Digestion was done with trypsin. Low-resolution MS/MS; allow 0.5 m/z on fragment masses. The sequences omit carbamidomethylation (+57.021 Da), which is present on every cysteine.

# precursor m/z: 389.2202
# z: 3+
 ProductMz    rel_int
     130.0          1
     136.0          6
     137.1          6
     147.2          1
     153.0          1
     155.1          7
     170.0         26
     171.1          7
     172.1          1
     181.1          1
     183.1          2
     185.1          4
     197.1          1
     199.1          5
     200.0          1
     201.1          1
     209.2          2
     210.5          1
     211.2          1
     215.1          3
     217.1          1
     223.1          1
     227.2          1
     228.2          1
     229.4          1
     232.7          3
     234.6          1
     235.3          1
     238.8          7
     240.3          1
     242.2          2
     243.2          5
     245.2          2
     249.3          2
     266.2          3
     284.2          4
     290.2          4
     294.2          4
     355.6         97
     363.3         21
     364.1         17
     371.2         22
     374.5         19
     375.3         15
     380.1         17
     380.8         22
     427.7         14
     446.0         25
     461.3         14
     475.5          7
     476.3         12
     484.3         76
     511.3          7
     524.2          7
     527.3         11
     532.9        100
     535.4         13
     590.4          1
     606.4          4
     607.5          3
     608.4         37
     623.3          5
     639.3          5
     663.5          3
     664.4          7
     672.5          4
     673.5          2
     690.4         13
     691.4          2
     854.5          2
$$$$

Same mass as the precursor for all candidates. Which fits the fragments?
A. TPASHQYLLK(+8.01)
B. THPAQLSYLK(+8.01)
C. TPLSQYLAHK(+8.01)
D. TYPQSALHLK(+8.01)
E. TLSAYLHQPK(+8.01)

C
How many b and y ions does each candidate match? 5 for A, 5 for B, 12 for C, 2 for D and 5 for E.

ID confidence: confident
Ions assigned: 155.1 -> y1 | 363.3 -> y3 | 476.3 -> y4 | 238.8 -> y4 2+ | 639.3 -> y5 | 854.5 -> y7 | 427.7 -> y7 2+ | 484.3 -> y8 2+ | 532.9 -> y9 2+ | 355.6 -> y9 3+ | 199.1 -> b2 | 527.3 -> b5 | 690.4 -> b6 | 294.2 -> b3-H2O | 672.5 -> b6-H2O | 284.2 -> a3 | 371.2 -> a4 | 136.0 -> imm. Y | 691.4 -> b6 isotope